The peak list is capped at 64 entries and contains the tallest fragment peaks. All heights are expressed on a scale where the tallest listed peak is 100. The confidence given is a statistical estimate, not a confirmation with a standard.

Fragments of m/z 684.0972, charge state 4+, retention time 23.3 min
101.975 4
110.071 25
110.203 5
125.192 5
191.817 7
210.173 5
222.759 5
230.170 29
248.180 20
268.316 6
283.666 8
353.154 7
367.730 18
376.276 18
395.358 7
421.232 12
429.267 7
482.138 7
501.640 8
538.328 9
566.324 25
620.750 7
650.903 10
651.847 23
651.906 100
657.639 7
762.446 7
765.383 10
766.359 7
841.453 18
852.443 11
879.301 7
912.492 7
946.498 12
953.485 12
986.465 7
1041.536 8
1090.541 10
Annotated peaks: 376.28 y1, 852.44 y6, 953.49 y7, 1090.54 y8, 765.38 y12²⁺, 986.47 y16²⁺, 429.27 b2, 566.32 b3, 283.67 b3²⁺, 762.45 b5, 538.33 a3, 110.07 Imm-H, 230.17 whole tag
Best match: (tmt)-AQHPVPEDTPDNIHTGSAC(cam)TK(tmt), probability 90%
Calculated mass: 2732.3594 Da | Precursor mass error: +0.1 ppm | Matched intensity: 36% | Cleavages seen: 8 of 20 | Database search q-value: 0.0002 | From protein: Solute carrier family 23 member 1 (SLC23A1, A0ABI7ZQD3) | Organism: Felis catus | Observed mass: 2732.360 Da | Stretches of unproven order: A1-Q2, P4-V5, P6-T9, P10-I13, G16-T20

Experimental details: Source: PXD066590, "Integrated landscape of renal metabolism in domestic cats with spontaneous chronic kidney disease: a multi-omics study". Sample source (organism): Felis catus. Sample conditions: material: kidney medulla. The peptides result from digestion with trypsin. Note that the instrument was Orbitrap Fusion Lumos.